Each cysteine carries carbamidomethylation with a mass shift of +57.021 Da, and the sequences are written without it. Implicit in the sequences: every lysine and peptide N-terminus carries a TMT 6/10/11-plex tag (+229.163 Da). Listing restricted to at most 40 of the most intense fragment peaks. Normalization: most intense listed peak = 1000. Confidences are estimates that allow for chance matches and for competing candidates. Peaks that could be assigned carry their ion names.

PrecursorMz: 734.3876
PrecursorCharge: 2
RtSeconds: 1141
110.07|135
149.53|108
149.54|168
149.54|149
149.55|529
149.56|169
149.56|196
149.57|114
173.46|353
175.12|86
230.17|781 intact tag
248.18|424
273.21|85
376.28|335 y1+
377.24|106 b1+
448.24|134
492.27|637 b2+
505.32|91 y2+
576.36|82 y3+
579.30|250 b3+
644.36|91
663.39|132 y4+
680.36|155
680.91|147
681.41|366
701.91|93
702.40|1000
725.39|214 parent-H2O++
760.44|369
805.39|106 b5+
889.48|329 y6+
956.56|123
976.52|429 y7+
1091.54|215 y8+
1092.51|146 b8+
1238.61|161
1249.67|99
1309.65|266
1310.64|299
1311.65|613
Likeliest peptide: FDSPESAEK
Confidence: 0.99
Elemental formula: C59[13C]8H104N12[15N]2O22 | Bonds covered: 7 of 8

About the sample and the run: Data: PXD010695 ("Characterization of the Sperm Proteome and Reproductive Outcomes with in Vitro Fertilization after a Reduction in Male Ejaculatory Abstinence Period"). The specimen is from Homo sapiens. Sample conditions: material: sperm from semen; clinical group: normal. Digestion protease: trypsin. The fragmentation method was HCD, and the measurements were made on Orbitrap Fusion.